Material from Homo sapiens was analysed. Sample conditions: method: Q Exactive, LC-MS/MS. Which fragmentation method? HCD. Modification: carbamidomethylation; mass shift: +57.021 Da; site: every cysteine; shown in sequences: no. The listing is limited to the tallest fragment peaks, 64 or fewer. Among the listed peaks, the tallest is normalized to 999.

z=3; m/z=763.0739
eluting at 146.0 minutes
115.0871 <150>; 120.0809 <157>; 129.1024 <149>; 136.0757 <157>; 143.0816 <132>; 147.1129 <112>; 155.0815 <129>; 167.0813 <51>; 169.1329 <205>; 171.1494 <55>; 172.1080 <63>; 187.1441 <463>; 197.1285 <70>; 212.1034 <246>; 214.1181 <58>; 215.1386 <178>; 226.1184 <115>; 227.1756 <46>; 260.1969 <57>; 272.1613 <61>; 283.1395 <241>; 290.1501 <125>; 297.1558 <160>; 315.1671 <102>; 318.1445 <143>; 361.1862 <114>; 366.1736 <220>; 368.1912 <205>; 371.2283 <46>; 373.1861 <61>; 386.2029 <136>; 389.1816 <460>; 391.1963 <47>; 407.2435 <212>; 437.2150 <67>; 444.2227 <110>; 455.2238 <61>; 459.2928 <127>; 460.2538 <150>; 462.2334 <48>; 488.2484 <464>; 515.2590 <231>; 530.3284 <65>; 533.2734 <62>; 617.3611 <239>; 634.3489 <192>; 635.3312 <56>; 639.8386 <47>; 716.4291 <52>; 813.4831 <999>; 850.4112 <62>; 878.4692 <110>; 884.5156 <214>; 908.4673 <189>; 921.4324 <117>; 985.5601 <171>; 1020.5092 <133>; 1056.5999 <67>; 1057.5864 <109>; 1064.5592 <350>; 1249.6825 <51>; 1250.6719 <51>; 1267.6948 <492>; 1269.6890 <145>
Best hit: AAATAFPGYAVPNATAPVSAAQLK
Chance of being right: 99%
Other candidates: none in contention
Modifications: none
Precursor mass error: -0.4 ppm
Intensity explained: 75%
From protein: APOBEC1 complementation factor (A1CF, Q9NQ94)
Species: Homo sapiens
Neutral mass: 2286.200 Da
Stretches of unproven order: P7-Y9, P12-N13, A21-Q22
Marked peaks:
m/z 813.4831: y8+
m/z 1267.6948: y13+
m/z 488.2484: internal PGYAV
m/z 389.1816: internal PGYA
m/z 1064.5592: y22-NH3++
m/z 212.1034: internal PN
m/z 283.1395: internal PNA
m/z 617.3611: y6+
m/z 515.2590: b6-H2O+
m/z 884.5156: y9+
m/z 407.2435: y8++
m/z 368.1912: b5-H2O+
m/z 169.1329: internal VP-CO
m/z 634.3489: y13++
m/z 985.5601: y10+
m/z 297.1558: b4-H2O+
m/z 136.0757: Y immonium
m/z 120.0809: F immonium
m/z 115.0871: a2+
m/z 129.1024: y1-H2O+
m/z 318.1445: internal PGY
m/z 386.2029: b5+
m/z 1020.5092: b11+
m/z 143.0816: b2+
m/z 155.0815: internal PG
m/z 459.2928: y4+
m/z 921.4324: b10+
m/z 147.1129: y1+
m/z 315.1671: b4+
m/z 197.1285: internal VP
m/z 1056.5999: y11+
m/z 530.3284: y5+
m/z 850.4112: b9+
m/z 533.2734: b6+
m/z 455.2238: internal PNATA
m/z 373.1861: internal AFPG
m/z 214.1181: b3+
m/z 260.1969: y2+
m/z 716.4291: y7+
m/z 1250.6719: y13-NH3+
m/z 1249.6825: y13-H2O+
m/z 391.1963: internal ATAF
m/z 371.2283: y3-NH3+